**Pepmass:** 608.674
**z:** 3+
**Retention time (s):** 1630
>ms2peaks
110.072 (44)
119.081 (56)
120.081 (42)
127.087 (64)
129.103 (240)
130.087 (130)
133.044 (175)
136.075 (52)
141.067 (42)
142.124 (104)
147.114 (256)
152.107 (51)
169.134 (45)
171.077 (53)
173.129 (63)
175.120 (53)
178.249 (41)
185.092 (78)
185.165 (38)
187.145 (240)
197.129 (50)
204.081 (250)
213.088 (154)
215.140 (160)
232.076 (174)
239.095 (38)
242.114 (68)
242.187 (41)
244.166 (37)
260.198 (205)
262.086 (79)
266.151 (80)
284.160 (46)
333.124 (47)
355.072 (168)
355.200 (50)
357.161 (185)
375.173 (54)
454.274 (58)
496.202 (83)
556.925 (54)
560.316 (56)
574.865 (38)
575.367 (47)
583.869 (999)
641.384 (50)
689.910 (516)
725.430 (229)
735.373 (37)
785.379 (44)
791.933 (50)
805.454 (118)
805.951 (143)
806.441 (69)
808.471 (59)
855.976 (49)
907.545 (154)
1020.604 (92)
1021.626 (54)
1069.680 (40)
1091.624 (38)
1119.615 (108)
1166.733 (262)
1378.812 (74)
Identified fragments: y1 147.11 | y2 260.20 | y10 1069.68 | y11 1166.73 | y11++ 583.87 | y12++ 641.38 | y13 1378.81 | y13++ 689.91 | y14++ 725.43 | y16++ 855.98 | b2 215.14 | b3 375.17 | y1-H2O 129.10 | y1-NH3 130.09 | y2-H2O 242.19 | y11-H2O++ 574.87 | b2-H2O 197.13 | b3-H2O 357.16 | a2 187.15 | int(PS) 185.09 | int(C[Carbamidomethyl]A-CO) 204.08 | int(PD) 213.09 | int(C[Carbamidomethyl]A) 232.08 | int(TC[Carbamidomethyl]) 262.09 | int(TC[Carbamidomethyl]A) 333.12 | immonium C(cam) 133.04 | y11-H2O++ M+1 575.37
Proposed peptides:
1. LTC[Carbamidomethyl]APDPSTVRPVAVLK	very strong
PTMs: carbamidomethylation on C3 | Calculated monoisotopic mass: 1822.9975 Da | Share of listed intensity explained: 66% | Bonds covered: 9 of 16 | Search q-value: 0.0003 | Protein match: Leukocyte receptor cluster member 8 (LENG8, Q96PV6) | Location: 564-580 | Taxon: Homo sapiens | Precursor neutral mass: 1823.000 Da

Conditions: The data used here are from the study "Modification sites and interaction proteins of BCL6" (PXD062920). This one is from Homo sapiens. The sample: material: BCL6 immunocomplex gel band; extract: BCL6 immunoprecipitation, in-gel trypsin digest; treatment: bait: BCL6. Cleaved with trypsin. Spectra from Orbitrap Fusion Lumos, fragmentation method HCD.